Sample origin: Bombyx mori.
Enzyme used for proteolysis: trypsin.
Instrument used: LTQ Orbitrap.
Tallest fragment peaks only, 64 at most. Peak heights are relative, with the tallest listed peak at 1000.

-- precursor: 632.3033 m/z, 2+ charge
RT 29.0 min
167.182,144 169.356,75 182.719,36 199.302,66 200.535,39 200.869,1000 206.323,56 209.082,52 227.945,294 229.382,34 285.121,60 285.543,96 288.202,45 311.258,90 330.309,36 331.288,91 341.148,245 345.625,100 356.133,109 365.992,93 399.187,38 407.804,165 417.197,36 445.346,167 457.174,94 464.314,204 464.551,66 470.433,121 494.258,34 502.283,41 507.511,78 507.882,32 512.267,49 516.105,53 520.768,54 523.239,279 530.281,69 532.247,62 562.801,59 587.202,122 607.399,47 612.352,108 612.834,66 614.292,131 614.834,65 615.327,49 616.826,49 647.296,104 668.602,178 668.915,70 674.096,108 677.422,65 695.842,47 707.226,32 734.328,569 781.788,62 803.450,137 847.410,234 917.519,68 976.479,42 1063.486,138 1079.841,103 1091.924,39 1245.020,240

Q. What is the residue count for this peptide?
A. Number of residues: 11.

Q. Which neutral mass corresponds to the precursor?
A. (m/z − 1.00728) × 2 = 1262.592 Da.

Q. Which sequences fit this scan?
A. LSSEISDDEIR (confident)

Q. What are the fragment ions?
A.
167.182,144[?] 169.356,75[?] 182.719,36[?] 199.302,66[?] 200.535,39[?] 200.869,1000[?] 206.323,56[?] 209.082,52[?] 227.945,294[?] 229.382,34[?] 285.121,60[?] 285.543,96[?] 288.202,45[y2] 311.258,90[?] 330.309,36[?] 331.288,91[?] 341.148,245[?] 345.625,100[?] 356.133,109[?] 365.992,93[?] 399.187,38[b4-H2O] 407.804,165[?] 417.197,36[b4] 445.346,167[?] 457.174,94[?] 464.314,204[?] 464.551,66[?] 470.433,121[?] 494.258,34[?] 502.283,41[a5] 507.511,78[?] 507.882,32[?] 512.267,49[b5-H2O] 516.105,53[?] 520.768,54[?] 523.239,279[y9-H2O(2+)] 530.281,69[b5] 532.247,62[y9(2+)] 562.801,59[?] 587.202,122[?] 607.399,47[?] 612.352,108[?] 612.834,66[?] 614.292,131[?] 614.834,65[?] 615.327,49[?] 616.826,49[?] 647.296,104[y5] 668.602,178[?] 668.915,70[?] 674.096,108[?] 677.422,65[?] 695.842,47[?] 707.226,32[?] 734.328,569[y6] 781.788,62[?] 803.450,137[?] 847.410,234[y7] 917.519,68[?] 976.479,42[?] 1063.486,138[y9] 1079.841,103[?] 1091.924,39[?] 1245.020,240[?]